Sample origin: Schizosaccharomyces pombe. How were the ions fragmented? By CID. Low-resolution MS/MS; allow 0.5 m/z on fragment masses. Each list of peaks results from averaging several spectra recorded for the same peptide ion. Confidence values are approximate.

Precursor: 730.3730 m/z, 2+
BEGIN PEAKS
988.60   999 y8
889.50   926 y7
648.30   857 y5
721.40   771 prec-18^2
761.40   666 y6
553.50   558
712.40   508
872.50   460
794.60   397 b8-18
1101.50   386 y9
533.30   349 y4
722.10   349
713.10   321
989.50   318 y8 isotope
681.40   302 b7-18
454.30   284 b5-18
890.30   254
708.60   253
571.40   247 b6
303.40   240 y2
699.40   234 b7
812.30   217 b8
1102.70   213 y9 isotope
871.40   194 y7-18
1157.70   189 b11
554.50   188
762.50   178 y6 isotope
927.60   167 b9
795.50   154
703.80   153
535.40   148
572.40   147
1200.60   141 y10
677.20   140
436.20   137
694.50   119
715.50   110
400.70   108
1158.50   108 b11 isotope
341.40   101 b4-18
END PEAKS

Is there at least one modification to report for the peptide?
None to report.

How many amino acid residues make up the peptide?
Its length is 13 residues.

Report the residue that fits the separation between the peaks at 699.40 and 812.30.
The gap is 112.90, which matches leucine or isoleucine (L/I), residue mass 113.08.

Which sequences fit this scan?
TGTVLVQIDDDQR
Confidence: 0.99

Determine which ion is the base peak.
Peak m/z 988.60 -> y8: the last 8 residues (VQIDDDQR), charge 1+.

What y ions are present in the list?
y2, y4, y5, y6, y7, y8, y9 and y10.

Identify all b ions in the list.
b6, b7, b8, b9 and b11.

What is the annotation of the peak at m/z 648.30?
That's y5 at m/z 648.30, in other words the last 5 residues (DDDQR), charge 1+.